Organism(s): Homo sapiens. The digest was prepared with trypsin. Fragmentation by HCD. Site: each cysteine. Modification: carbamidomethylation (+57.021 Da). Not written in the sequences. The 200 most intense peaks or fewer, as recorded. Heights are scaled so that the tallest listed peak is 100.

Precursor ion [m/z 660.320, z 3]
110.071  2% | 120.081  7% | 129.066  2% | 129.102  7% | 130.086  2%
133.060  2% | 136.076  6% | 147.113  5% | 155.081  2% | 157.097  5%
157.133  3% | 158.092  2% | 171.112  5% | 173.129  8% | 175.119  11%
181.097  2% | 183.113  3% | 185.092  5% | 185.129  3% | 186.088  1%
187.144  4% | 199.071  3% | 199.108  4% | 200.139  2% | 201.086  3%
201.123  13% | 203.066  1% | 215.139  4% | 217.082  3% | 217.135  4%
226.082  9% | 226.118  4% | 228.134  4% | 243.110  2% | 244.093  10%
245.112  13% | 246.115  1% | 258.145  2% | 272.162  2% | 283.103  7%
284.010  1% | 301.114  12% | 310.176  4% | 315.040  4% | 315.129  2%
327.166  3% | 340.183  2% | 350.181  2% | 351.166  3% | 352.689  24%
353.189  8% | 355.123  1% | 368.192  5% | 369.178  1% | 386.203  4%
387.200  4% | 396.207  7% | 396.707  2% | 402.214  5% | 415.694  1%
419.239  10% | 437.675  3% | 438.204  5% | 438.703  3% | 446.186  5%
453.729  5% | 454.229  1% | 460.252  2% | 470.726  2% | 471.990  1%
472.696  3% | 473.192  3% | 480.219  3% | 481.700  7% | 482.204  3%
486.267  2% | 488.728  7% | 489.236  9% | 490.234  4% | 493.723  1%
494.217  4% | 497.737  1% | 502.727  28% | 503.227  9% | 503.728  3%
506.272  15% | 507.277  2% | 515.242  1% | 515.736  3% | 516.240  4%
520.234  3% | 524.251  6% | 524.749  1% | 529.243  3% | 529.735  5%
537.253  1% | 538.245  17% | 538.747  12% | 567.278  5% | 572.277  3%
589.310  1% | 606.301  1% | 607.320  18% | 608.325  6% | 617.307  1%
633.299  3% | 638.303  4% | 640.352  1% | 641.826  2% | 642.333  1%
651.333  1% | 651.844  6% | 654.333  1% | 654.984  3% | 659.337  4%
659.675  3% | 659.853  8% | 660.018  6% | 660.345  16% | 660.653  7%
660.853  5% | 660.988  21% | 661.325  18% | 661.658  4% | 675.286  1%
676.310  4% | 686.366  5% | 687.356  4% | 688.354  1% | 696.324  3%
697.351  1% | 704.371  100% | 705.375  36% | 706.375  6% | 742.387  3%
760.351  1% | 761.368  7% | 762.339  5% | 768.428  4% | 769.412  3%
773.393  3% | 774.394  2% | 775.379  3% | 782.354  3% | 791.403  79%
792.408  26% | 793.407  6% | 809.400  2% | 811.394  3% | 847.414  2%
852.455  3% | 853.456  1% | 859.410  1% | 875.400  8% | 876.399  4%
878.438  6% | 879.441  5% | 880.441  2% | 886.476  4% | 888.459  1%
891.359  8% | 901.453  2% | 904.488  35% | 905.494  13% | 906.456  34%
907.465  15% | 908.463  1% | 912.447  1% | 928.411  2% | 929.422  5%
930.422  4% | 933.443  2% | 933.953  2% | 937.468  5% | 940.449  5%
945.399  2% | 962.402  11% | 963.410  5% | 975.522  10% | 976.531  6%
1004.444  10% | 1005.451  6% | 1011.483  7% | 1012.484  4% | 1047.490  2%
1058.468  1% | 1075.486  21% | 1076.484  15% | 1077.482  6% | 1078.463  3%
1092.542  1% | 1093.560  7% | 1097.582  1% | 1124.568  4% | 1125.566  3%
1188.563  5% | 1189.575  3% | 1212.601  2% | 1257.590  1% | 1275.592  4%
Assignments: y1 = 175.12 | y3 = 419.24 | y4 = 506.27 | y5 = 607.32 | y6 = 704.37 | y6++ = 352.69 | y7 = 791.40 | y7++ = 396.21 | y8 = 904.49 | y9 = 975.52 | y17++ = 933.44 | b2 = 201.12 | b4 = 486.27 | b5 = 633.30 | b7 = 761.37 | b8 = 875.40 | b8++ = 438.20 | b9 = 1004.44 | b9++ = 502.73 | b10 = 1075.49 | b10++ = 538.25 | b11 = 1188.56 | b12 = 1275.59 | b12++ = 638.30 | y1-NH3 = 158.09 | y3-NH3 = 402.21 | y5-H2O = 589.31 | y6-H2O = 686.37 | y7-H2O = 773.39 | y7-H2O++ = 387.20 | y8-H2O = 886.48 | b2-H2O = 183.11 | b9-CH4SO = 940.45 | b9-H2O++ = 493.72 | b9-NH3++ = 494.22 | b10-CH4SO = 1011.48 | b10-H2O++ = 529.24 | b10-NH3++ = 529.74 | b11-CH4SO = 1124.57 | b12-H2O = 1257.59 | a2 = 173.13 | a10 = 1047.49 | int(AG) = 129.07 | int(SP-CO) = 157.10 | int(AL-CO) = 157.13 | int(PT-CO) = 171.11 | int(PT-H2O) = 181.10 | int(SP) = 185.09 | int(AL) = 185.13 | int(SE-H2O) = 199.07 | int(PT) = 199.11 | int(EA) = 201.09 | int(SE) = 217.08 | int(NE-H2O) = 226.08 | int(AGN) = 243.11 | int(NE) = 244.09 | int(ALS) = 272.16 | int(GNE-H2O) = 283.10 | int(GNE) = 301.11 | int(NEA) = 315.13 | F immonium = 120.08 | y6++ isotope = 353.19 | y7++ isotope = 396.71 | b8++ isotope = 438.70 | b9++ isotope = 503.23 | b9++ 2nd isotope = 503.73 | y4 isotope = 507.28 | b10++ isotope = 538.75 | y5 isotope = 608.33 | y6 isotope = 705.38 | y6 2nd isotope = 706.38 | y7-H2O isotope = 774.39 | y7 isotope = 792.41 | y7 2nd isotope = 793.41 | b8 isotope = 876.40 | y8 isotope = 905.49 | y9 isotope = 976.53 | b9 isotope = 1005.45 | b10-CH4SO isotope = 1012.48 | b10 isotope = 1076.48 | b10 2nd isotope = 1077.48 | b11-CH4SO isotope = 1125.57 | b11 isotope = 1189.58
Putative peptide: ISERM[Oxidation]AGNEALSPTSPFR [fairly confident]
Mods: oxidation on M5
Elemental formula: C83H135N25O29S
Monoisotopic mass: 1977.9578 Da
Intensity explained: 62%
Protein: Proline and serine-rich protein 2 (PROSER2, Q86WR7)
Position in protein: 201-218
Observed mass: 1977.938 Da
Order not shown by the fragments: E3-R4, A6-G7, P16-F17